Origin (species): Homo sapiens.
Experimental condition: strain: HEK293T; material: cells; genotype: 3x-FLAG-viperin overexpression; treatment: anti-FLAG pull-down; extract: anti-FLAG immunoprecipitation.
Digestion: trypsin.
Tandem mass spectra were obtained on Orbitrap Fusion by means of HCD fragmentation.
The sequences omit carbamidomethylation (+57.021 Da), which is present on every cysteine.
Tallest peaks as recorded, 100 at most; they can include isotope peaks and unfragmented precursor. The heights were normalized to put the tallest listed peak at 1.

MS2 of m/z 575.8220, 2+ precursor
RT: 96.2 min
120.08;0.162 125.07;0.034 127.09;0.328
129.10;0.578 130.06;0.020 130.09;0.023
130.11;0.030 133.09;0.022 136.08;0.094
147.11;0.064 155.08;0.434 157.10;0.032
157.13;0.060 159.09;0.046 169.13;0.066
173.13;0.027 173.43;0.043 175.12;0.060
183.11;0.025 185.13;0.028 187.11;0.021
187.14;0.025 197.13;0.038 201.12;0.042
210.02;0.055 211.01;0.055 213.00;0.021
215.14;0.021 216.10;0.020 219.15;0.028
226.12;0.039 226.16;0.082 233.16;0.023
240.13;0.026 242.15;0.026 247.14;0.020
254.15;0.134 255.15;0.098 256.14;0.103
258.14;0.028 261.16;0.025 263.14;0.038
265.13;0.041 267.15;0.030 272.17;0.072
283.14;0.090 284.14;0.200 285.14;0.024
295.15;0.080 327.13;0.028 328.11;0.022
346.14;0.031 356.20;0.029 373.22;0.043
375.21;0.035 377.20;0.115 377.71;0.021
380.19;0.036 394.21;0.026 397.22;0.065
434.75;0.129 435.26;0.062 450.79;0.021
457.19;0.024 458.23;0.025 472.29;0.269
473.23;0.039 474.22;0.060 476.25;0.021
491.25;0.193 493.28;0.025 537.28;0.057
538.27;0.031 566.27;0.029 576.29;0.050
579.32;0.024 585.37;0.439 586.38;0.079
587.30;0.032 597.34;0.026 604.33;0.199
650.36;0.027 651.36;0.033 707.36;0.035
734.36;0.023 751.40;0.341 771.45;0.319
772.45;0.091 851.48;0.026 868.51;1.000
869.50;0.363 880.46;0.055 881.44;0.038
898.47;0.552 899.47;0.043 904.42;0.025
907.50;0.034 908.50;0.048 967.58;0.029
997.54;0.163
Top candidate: GN[Ammonia-loss]KPWISLPR
Conf.: 65%
Runners-up: -
Neutral mass: 1149.629 Da
Assigned peaks: 175.12 = y1; 272.17 = y2; 472.29 = y4; 585.37 = y5; 771.45 = y6; 868.51 = y7; 434.75 = y7^2; 283.14 = b3; 380.19 = b4; 566.27 = b5; 377.71 = y6-NH3^2; 851.48 = y7-NH3; 265.13 = b3-H2O; 255.15 = a3; 397.22 = int. PWI; 597.34 = int. PWISL; 159.09 = immonium W; 435.26 = y7^2+i; 869.50 = y7+i